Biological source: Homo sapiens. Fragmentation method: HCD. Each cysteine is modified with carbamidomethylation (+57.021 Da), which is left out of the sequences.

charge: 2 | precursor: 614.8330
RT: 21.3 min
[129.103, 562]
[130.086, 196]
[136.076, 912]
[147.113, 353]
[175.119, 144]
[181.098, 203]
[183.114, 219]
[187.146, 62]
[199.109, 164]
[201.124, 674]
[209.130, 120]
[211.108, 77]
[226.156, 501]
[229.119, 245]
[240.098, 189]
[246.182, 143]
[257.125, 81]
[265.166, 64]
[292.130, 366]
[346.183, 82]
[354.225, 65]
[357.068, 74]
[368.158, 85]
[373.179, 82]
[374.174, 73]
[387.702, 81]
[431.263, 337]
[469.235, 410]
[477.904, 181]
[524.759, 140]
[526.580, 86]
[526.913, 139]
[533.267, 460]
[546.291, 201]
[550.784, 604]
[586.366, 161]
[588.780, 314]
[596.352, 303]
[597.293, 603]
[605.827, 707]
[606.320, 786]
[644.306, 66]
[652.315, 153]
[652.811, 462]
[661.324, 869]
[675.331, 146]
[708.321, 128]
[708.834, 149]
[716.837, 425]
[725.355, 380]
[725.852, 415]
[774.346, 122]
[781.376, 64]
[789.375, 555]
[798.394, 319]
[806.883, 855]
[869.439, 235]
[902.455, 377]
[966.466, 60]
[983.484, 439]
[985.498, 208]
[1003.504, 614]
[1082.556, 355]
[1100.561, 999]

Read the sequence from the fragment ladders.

From precursor m/z 614.8330 and charge 2+, the neutral mass comes to 1227.651 Da.

Take water plus a proton (19.018) as the start and read the y series from the C-terminus:
y1 147.113: +128.095 = K
y2 246.182: +99.069 = V
y4 431.263: +185.081 = a mass that would fit A + N, or G + Q
y5 546.291: +115.028 = D
y6 675.331: +129.040 = E
y7 789.375: +114.044 = N
y8 902.455: +113.080 = L/I
y9 1003.504: +101.049 = T
y10 1100.561: +97.057 = P
Between the last y ion and the whole peptide (MH+): 128.10 = K

For the b series, read from the N-terminus and start from a proton (1.007):
b2 226.156: +225.149 = a mass that would fit K + P
b? 798.394: +572.238 = residues not identified by this step
b? 869.439: +71.045 = A
b? 983.484: +114.045 = N
b? 1082.556: +99.072 = V
Going from the last b ion to the whole peptide (MH+ minus water): 128.09 = K

For the matched peptide, KPTINEDANVK, the calculated mass is 1227.646 Da. Telling L from I takes more than these masses.

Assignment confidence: 99%
Identified fragments: 1100.56 = y10 | 606.32 = prec-NH3^2 | 605.83 = prec-H2O^2 | 1003.50 = y9 | 550.78 = y10^2 | 129.10 = y1-H2O | 789.38 = y7 | 226.16 = b2 | 533.27 = b10-NH3^2 | 983.48 = b9 | 902.46 = y8 | 1082.56 = b10 | 147.11 = y1 | 431.26 = y4 | 798.39 = b7 | 869.44 = b8 | 985.50 = y9-H2O | 181.10 = int PT-H2O | 546.29 = y5 | 130.09 = y1-NH3 | 199.11 = int PT | 675.33 = y6 | 246.18 = y2 | 209.13 = b2-NH3 | 781.38 = b7-NH3 | 966.47 = b9-NH3